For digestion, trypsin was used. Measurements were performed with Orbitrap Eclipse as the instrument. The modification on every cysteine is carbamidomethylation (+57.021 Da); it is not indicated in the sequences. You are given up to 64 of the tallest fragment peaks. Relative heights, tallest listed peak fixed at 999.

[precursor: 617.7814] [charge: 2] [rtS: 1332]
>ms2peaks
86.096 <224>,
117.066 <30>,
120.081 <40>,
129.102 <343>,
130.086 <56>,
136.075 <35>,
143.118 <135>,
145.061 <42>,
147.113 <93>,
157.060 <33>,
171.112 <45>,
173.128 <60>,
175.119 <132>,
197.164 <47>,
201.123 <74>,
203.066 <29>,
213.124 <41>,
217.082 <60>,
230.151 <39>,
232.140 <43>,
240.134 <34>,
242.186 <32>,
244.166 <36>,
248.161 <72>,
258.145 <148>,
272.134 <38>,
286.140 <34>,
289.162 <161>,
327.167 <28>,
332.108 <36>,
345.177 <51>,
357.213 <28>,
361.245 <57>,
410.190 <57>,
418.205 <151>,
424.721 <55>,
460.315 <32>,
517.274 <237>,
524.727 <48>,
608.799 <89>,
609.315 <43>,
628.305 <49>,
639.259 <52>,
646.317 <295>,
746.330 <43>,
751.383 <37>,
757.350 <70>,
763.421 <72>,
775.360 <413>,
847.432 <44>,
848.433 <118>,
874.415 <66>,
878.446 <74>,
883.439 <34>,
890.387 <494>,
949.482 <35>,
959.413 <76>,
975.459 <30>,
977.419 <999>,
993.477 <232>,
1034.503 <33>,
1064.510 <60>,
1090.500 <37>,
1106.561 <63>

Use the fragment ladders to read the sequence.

Charge 2+ and m/z 617.7814 put the neutral mass of the precursor at 1233.548 Da.

The y series is read from the C-terminus and starts from water plus a proton (19.018):
y1 175.119: +156.101 = R
y2 289.162: +114.043 = N
y3 418.205: +129.043 = E
y4 517.274: +99.069 = V
y5 646.317: +129.043 = E
y6 775.360: +129.043 = E
y7 890.387: +115.027 = D
y8 977.419: +87.032 = S
y9 1090.500: +113.081 = L/I
Taking the last y ion from MH+ leaves 144.06 = a gap that fits G + S (order open)

b series, N-terminal residue first, counted from a proton (1.007):
b2 145.061: +144.054 = a gap that fits G + S (order open)
b3 258.145: +113.084 = L/I
b4 345.177: +87.032 = S

Partial sequence: (144.054 Da)LSDEEVENR. L is written for L/I.

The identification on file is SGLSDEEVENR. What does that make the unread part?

- SG: calculated 144.053, observed 144.054
Peptide mass: 1233.547 Da (calculated).

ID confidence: confident, 99%
Peak assignments: y1 = 175.12, y2 = 289.16, y3 = 418.21, y4 = 517.27, y5 = 646.32, y6 = 775.36, y7 = 890.39, y8 = 977.42, y9 = 1090.50, b2 = 145.06, b3 = 258.15, b4 = 345.18, y2-17 = 272.13, y5-18 = 628.31, y6-18 = 757.35, y8-18 = 959.41, b3-18 = 240.13, b4-18 = 327.17, a2 = 117.07, a3 = 230.15, internal GL-28 = 143.12, internal GL = 171.11, internal LS-28 = 173.13, internal LS = 201.12, internal SD = 203.07, internal SDE = 332.11, Imm-L/I = 86.10